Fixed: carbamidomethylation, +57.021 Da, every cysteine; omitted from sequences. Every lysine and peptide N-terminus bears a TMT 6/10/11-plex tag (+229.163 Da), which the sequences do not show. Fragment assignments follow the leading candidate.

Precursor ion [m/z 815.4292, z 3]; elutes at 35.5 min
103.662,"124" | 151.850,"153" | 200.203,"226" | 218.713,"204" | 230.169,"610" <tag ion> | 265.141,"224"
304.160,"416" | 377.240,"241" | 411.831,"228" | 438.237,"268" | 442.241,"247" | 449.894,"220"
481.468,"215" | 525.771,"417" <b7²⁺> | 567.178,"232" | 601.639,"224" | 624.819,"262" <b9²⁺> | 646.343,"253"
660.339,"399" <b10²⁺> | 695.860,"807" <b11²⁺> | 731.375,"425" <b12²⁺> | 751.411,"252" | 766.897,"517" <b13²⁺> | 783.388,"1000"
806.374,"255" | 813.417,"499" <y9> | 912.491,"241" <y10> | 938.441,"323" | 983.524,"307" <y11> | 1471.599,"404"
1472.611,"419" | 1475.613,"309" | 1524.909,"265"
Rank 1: RPEDEPPPTAAAAVSASGAPPAR
Match confidence: 90%
PTMs: only the fixed ones
Calculated monoisotopic mass: 2443.2658 Da
Error: -0.0 ppm
Bond coverage: 7 of 22
From protein: Pro-apoptotic WT1 regulator (PAWR, A0ABI7X3Y7)
Protein's organism: Felis catus
Neutral mass: 2443.266 Da

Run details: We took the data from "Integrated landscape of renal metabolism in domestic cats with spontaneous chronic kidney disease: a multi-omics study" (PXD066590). This sample is of Felis catus origin. The sample: material: kidney cortex. Protease for the digest: trypsin. Instrument | Orbitrap Fusion Lumos.